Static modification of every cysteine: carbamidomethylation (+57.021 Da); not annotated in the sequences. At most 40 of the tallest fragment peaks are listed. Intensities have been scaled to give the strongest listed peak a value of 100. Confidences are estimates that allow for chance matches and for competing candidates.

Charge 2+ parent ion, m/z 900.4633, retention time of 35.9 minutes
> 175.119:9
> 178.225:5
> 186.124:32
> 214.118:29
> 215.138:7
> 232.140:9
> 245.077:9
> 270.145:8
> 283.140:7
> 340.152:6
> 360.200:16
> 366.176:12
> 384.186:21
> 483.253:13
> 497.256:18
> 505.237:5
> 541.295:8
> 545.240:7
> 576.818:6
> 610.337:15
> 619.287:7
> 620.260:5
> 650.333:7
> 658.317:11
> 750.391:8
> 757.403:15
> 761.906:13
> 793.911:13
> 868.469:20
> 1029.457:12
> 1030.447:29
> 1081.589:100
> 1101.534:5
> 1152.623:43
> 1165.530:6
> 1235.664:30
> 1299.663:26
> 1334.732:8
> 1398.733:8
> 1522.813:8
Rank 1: NVSTVM[Oxidation]APNLFLHQGR 99%
Modifications: oxidation on M6 | Elemental formula: C78H126N24O23S | Error: -1.5 ppm | Intensity explained: 78% | Backbone bonds with an ion: 12 of 15 | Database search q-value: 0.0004 | Observed mass: 1798.912 Da | Stretches of unproven order: N1-V2, P8-L10
Explained peaks: 175.119 [y1]; 186.124 [a2]; 214.118 [b2]; 232.140 [y2]; 283.140 [b3-H2O]; 360.200 [y3]; 384.186 [b4-H2O]; 483.253 [b5-H2O]; 497.256 [y4]; 541.295 [y9^2+]; 576.818 [y10^2+]; 610.337 [y5]; 650.333 [y11^2+]; 750.391 [y13^2+]; 757.403 [y6]; 761.906 [y14-CH4SO^2+]; 793.911 [y14^2+]; 868.469 [precursor-CH4SO^2+]; 1081.589 [y9]; 1152.623 [y10]; 1235.664 [y11-CH4SO]; 1299.663 [y11]; 1334.732 [y12-CH4SO]; 1398.733 [y12]; 1522.813 [y14-CH4SO]

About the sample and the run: Experimental condition: run type: standard; material: synthetic tryptic peptide pool. The mass spectrometer used was Orbitrap Fusion ETD, with HCD as the fragmentation method. The peptides are synthetic standards.